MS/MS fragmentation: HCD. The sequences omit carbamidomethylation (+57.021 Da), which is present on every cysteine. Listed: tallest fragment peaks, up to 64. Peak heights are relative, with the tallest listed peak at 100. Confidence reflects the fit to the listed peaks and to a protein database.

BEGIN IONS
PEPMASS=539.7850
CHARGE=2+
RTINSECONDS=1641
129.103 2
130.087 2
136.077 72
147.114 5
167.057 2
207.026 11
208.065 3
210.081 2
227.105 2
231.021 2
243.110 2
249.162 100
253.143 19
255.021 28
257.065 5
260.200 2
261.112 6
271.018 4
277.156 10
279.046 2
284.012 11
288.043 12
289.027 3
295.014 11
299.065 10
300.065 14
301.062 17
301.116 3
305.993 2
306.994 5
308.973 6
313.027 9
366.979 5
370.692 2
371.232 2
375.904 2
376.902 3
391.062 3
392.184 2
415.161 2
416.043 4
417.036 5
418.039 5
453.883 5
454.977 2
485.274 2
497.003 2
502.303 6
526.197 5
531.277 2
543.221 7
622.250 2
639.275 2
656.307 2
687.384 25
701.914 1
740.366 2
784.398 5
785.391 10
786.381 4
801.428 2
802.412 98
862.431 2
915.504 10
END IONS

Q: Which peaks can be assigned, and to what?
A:
129.103 y1-H2O
130.087 y1-NH3
136.077 Imm-Y
147.114 y1
243.110 int. QN
249.162 a2
260.200 y2
277.156 b2
301.116 int. N(deam)GQ
371.232 y3-NH3
392.184 b3
415.161 int. N(deam)GQN
485.274 y4-NH3
502.303 y4
531.277 precursor-NH3 2+
687.384 y6
785.391 y7-NH3
802.412 y7
915.504 y8

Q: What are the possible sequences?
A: YIN(deam)GQNQIK
Reliability: very strong, 99%
Lower-ranked matches: none in contention

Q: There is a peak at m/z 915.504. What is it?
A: Identity of m/z 915.504: y8 - the last 8 residues (INGQNQIK), charge 1+.

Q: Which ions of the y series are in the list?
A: y1, y2, y4, y6, y7 and y8.